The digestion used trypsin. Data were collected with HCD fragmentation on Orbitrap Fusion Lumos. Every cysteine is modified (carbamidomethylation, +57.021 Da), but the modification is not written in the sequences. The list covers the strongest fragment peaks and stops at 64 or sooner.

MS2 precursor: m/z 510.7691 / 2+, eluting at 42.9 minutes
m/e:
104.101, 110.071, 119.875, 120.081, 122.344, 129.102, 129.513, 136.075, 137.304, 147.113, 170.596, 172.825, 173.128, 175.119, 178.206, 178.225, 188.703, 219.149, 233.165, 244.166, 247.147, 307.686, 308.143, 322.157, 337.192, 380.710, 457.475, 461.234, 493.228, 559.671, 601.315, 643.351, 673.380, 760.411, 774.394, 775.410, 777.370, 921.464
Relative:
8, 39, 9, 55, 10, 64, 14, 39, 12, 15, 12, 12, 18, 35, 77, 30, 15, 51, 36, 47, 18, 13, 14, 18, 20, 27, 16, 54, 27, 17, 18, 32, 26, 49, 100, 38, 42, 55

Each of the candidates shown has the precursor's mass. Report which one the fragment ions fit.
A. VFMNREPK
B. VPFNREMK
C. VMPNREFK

A fits best. b and y ions with a match: 8 for A, 3 for B and 3 for C.

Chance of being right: 99%
Fragment annotation:
immonium F	120.081
y1-18	129.102
y1	147.113
a2	219.149
y2	244.166
b2	247.147
y7^2	461.234
y5	643.351
y6	774.394
b6	777.370
y7	921.464